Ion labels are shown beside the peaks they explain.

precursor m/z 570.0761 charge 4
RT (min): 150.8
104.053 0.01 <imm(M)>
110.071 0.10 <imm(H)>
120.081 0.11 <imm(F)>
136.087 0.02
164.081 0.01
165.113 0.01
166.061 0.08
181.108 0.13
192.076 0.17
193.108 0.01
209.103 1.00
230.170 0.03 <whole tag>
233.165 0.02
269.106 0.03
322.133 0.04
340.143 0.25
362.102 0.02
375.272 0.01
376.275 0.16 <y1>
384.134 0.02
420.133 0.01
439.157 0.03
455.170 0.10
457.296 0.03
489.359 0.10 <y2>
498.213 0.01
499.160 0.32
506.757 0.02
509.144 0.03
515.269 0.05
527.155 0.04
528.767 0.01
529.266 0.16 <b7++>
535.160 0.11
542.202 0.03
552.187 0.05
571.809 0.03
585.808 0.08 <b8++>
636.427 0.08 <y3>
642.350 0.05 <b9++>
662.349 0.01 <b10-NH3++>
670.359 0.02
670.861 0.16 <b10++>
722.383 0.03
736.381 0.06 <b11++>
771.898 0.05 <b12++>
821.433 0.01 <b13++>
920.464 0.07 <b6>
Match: (+229.16)-FDLSNNHLLGMAVFLK(+229.16) (99%)
Modifications: a TMT 6/10/11-plex tag on the N-terminus and a TMT 6/10/11-plex tag on K16 | Monoisotopic mass: 2276.2757 Da | Error: -0.2 ppm | Bond coverage: 10 of 15 | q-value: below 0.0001 | Protein match: Fatty acid synthase (FASN, A0ABI7YDG3) | Protein positions: 1927-1942 | Taxon: Felis catus | Observed mass: 2276.275 Da

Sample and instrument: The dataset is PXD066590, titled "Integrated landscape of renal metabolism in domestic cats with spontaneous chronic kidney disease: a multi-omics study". Sample origin: Felis catus. Recorded for this sample: material: kidney medulla. Digestion enzyme: trypsin. The data come from Orbitrap Fusion Lumos.